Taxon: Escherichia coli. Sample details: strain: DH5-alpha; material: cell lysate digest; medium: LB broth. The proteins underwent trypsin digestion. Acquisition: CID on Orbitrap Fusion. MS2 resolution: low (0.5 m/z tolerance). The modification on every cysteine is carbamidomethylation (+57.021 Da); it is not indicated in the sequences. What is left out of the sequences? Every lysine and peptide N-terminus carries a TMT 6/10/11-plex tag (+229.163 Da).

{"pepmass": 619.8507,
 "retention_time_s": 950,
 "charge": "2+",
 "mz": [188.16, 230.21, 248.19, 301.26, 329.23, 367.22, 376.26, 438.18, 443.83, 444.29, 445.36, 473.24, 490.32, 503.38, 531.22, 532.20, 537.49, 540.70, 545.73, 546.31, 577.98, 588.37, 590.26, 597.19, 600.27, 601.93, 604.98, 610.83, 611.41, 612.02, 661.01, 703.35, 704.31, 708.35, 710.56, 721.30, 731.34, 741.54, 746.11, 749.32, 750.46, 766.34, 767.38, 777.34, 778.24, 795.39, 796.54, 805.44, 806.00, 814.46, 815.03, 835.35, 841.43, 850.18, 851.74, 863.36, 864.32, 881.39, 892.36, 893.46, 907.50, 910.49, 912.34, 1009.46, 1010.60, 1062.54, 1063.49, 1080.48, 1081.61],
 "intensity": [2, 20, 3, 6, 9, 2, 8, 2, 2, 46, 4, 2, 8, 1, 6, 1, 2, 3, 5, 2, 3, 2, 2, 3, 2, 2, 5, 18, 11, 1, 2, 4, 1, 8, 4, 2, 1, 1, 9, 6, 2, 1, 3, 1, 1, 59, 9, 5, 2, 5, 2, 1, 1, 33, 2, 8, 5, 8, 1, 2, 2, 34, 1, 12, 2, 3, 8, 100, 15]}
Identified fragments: 376.26 [y(1)], 490.32 [y(2)], 708.35 [y(4)], 795.39 [y(5)], 910.49 [y(6)], 329.23 [b(1)], 444.29 [b(2)], 531.22 [b(3)], 749.32 [b(5)], 863.36 [b(6)], 473.24 [y(2)-NH3], 893.46 [y(6)-NH3], 301.26 [a(1)], 610.83 [precursor-H2O^2], 445.36 [b(2) isotope], 532.20 [b(3) isotope], 750.46 [b(5) isotope], 796.54 [y(5) isotope], 864.32 [b(6) isotope]
Sequences that fit:
1. VDSSMNK (very likely)
Molecular formula: C46[13C]8H93N11[15N]2O17S
Error: +10.2 ppm
Share of listed intensity explained: 44%
Bond coverage: 5 of 6
Protein match: Osmotically-inducible protein Y (osmY, P0AFH8)
Residues: 43-49
Taxon: Escherichia coli
Neutral mass: 1237.687 Da